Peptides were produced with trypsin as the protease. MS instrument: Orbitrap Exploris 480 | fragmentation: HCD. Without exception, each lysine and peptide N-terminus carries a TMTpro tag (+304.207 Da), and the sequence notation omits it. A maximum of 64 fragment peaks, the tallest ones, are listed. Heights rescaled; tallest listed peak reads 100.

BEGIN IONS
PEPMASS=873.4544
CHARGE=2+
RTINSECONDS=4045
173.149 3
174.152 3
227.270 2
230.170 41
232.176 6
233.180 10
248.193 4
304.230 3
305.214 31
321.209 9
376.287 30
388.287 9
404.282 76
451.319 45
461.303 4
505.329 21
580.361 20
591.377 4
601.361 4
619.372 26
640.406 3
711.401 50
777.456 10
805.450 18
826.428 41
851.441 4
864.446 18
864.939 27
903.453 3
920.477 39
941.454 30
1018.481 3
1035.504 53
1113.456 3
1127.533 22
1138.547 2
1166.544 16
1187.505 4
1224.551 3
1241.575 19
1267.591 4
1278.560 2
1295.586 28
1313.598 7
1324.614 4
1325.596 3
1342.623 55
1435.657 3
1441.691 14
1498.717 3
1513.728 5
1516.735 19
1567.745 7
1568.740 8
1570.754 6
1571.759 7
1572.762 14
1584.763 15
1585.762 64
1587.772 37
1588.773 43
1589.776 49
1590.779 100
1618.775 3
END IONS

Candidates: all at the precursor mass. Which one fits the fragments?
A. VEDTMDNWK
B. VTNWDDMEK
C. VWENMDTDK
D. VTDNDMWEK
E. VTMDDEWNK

VTNWDDMEK, candidate B.

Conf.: 0.99
Peak labels:
* 305.214 = cleaved tag
* 376.287 = a1
* 404.282 = b1
* 451.319 = y1
* 505.329 = b2
* 580.361 = y2
* 591.377 = a3
* 601.361 = b3-H2O
* 619.372 = b3
* 711.401 = y3
* 777.456 = a4
* 805.450 = b4
* 826.428 = y4
* 864.446 = p-H2O^2
* 864.939 = p-NH3^2
* 903.453 = b5-NH3
* 920.477 = b5
* 941.454 = y5
* 1018.481 = b6-NH3
* 1035.504 = b6
* 1127.533 = y6
* 1138.547 = a7
* 1166.544 = b7
* 1224.551 = y7-NH3
* 1241.575 = y7
* 1267.591 = a8
* 1278.560 = b8-NH3
* 1295.586 = b8
* 1324.614 = y8-H2O
* 1325.596 = y8-NH3
* 1342.623 = y8